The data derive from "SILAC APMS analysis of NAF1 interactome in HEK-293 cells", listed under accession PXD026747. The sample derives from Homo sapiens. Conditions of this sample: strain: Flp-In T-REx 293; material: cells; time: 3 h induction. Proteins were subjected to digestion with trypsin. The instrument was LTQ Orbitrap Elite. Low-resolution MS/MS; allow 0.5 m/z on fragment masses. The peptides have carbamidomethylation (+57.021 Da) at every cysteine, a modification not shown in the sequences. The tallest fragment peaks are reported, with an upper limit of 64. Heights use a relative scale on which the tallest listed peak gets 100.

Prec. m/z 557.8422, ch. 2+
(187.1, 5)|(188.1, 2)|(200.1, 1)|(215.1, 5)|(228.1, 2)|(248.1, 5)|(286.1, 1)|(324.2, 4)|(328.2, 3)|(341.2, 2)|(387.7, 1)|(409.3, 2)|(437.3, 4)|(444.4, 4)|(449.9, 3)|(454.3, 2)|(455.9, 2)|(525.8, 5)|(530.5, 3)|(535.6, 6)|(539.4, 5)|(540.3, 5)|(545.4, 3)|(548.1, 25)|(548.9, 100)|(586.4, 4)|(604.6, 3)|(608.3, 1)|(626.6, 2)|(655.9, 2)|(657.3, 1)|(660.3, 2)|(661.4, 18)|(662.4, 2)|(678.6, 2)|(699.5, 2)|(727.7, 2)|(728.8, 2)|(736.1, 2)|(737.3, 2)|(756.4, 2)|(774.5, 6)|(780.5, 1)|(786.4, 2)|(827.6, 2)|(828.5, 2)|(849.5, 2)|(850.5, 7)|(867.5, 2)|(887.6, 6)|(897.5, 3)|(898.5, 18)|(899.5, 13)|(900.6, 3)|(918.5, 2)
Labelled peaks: 248.1 (y2) | 604.6 (y5) | 661.4 (y6) | 774.5 (y7) | 887.6 (y8) | 444.4 (y8(2+)) | 867.5 (b8) | 586.4 (y5-H2O) | 324.2 (b3-NH3) | 437.3 (b4-NH3) | 737.3 (b7-NH3) | 850.5 (b8-NH3) | 548.9 (parent-H2O(2+)) | 662.4 (y6 13C)
Best match: QVLLGDQIPK[Label:2H(4)]
Est. probability: 99%
Other contenders: none in contention
Formula: C50H83[2H]4N13O15 | Calculated mass: 1113.6696 Da | Precursor error: +0.3 ppm | Backbone bonds with an ion: 5 of 9 | Protein match: Proteasome subunit beta type-6 (PSMB6, P28072) | Protein positions: 221-230 | Protein's organism: Homo sapiens | Observed mass: 1113.670 Da